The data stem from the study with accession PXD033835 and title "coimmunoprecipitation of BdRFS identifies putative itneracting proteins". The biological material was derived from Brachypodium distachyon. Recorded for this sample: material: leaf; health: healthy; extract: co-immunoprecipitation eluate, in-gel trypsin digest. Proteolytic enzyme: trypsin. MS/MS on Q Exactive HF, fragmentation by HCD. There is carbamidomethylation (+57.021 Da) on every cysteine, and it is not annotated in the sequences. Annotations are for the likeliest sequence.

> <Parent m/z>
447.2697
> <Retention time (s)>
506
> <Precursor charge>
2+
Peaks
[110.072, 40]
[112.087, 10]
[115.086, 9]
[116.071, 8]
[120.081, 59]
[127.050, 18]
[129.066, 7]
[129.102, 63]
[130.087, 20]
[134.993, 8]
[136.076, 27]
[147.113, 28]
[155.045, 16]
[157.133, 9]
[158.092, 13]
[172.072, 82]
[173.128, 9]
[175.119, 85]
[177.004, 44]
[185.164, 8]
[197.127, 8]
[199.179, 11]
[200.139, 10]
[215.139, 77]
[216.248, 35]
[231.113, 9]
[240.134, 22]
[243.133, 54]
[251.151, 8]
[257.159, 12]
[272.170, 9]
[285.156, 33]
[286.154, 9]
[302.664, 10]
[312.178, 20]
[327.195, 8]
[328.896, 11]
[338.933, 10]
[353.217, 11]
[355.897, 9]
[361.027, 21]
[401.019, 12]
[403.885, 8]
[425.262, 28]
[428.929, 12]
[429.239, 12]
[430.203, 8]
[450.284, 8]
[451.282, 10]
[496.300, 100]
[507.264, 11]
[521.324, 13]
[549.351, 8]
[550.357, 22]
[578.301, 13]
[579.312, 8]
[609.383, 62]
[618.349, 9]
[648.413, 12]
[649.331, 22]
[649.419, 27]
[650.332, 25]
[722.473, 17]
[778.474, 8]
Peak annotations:
m/z 175.12: y1 +R
m/z 312.18: y2 +H
m/z 425.26: y3 +L
m/z 496.30: y4 +A
m/z 609.38: y5 +L
m/z 722.47: y6 +L
m/z 172.07: b2 +GN
m/z 285.16: b3 +L
m/z 158.09: y1-NH3
m/z 155.05: b2-NH3
m/z 257.16: a3
m/z 110.07: Imm-H
m/z 112.09: Imm-R-NH3
Sequence: GNLLALHR
Match probability: 0.99
Modifications: none
Elemental formula: C39H68N14O10
Monoisotopic mass: 892.5243 Da
Precursor error: +0.6 ppm
Intensity explained: 37%
Bond coverage: 6 of 7
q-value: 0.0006
Protein match: PCI domain-containing protein (LOC100840664, A0A0Q3SDU6)
Protein positions: 185-192
Observed mass: 892.525 Da